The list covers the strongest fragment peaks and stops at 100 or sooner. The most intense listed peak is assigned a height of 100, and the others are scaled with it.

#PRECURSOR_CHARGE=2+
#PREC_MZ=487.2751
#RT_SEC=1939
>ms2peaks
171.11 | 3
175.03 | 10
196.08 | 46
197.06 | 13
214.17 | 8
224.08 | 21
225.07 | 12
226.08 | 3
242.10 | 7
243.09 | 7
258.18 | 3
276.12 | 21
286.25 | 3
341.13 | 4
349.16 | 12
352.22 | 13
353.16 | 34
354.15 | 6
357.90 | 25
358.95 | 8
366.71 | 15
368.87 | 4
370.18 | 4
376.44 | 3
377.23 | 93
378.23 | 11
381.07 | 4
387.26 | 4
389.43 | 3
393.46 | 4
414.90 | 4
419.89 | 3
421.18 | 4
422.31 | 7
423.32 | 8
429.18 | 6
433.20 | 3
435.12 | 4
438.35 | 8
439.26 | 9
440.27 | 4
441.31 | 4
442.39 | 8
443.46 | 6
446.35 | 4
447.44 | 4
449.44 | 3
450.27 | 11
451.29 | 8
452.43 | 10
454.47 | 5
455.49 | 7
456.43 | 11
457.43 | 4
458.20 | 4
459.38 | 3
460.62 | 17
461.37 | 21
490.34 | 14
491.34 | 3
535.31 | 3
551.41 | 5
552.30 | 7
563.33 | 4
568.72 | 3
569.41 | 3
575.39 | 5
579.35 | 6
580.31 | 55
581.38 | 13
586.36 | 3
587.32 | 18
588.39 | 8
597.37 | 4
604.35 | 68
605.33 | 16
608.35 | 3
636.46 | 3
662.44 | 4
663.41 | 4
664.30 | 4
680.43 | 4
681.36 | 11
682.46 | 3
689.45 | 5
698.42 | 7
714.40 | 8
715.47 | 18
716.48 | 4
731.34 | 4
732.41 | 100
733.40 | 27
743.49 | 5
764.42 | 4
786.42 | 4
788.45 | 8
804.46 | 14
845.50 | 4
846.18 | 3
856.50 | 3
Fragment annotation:
mz,ion
175.03,y1 +R
276.12,y2 +T
377.23,y3 +T
490.34,y4 +L
604.35,y5 +N
732.41,y6 +Q
366.71,y6++
845.50,y7 +I
423.32,y7++
242.10,b2 +QI
370.18,b3 +Q
597.37,b5 +NL
698.42,b6 +T
258.18,y2-H2O
586.36,y5-H2O
587.32,y5-NH3
714.40,y6-H2O
224.08,b2-H2O
352.22,b3-H2O
353.16,b3-NH3
579.35,b5-H2O
580.31,b5-NH3
680.43,b6-H2O
681.36,b6-NH3
214.17,a2
354.15,b3-NH3 isotope
378.23,y3 isotope
491.34,y4 isotope
581.38,b5-NH3 isotope
588.39,y5-NH3 isotope
605.33,y5 isotope
682.46,b6-NH3 isotope
733.40,y6 isotope
Proposed peptide: QIQNLTTR
P(correct): 99%
PTMs: none
Chemical formula: C40H72N14O14
Mass error: +0.4 ppm
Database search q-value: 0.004
Organism: Mesomycoplasma hyopneumoniae
Observed mass: 972.536 Da
Cleavage: one end was not made by the enzyme

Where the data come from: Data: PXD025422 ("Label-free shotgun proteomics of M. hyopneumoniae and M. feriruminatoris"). The study's record names Mesomycoplasma hyopneumoniae 232 and Mycoplasma feriruminatoris. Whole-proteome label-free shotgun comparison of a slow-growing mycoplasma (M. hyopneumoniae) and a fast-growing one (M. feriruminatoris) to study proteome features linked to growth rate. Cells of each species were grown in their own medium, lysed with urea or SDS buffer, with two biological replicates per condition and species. The sample: strain: 232; material: cells; medium: Hayflick medium without glucose with 0.5% sodium pyruvate; time: 48 h growth. The sample was digested using trypsin. Instrument used: LTQ Orbitrap Velos. Fragmentation used: CID. Fragments were measured at unit resolution, so match them within 0.5 m/z.